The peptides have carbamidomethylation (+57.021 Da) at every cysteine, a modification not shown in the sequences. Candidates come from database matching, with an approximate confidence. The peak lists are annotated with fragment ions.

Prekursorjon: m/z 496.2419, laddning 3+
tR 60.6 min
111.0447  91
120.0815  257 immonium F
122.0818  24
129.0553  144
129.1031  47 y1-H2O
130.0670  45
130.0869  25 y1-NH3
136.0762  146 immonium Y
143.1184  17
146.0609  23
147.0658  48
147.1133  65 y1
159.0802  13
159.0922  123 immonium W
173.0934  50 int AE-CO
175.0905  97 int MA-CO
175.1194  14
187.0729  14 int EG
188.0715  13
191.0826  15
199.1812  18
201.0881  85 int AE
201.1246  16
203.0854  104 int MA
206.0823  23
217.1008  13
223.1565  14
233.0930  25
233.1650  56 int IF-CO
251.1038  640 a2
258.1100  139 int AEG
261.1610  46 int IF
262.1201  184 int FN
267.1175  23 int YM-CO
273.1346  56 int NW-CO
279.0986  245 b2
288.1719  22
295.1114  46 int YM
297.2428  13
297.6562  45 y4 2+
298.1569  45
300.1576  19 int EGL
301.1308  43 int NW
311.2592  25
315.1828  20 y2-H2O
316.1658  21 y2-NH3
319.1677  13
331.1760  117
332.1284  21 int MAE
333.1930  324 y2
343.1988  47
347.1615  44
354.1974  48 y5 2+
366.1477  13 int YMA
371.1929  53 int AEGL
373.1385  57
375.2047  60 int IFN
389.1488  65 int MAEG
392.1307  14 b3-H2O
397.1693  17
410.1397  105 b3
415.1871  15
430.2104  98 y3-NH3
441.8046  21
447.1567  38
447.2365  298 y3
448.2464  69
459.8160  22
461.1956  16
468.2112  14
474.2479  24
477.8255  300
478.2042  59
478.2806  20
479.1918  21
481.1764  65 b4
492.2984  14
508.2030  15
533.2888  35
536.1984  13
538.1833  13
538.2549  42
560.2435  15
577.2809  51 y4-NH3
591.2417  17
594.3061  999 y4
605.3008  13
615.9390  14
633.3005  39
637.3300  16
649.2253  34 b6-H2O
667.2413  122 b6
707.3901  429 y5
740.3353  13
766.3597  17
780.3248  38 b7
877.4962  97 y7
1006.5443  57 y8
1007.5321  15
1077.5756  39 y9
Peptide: DYMAEGLIFNWK, probability 99%
Mods: none; Formula: C70H99N15O19S; Calculated mass: 1485.6962 Da; Matched intensity: 75%; Neutral mass: 1485.704 Da; Order not shown by the fragments: D1-Y2

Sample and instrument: Sample origin: Homo sapiens. The digestion used trypsin. Fragmented by HCD.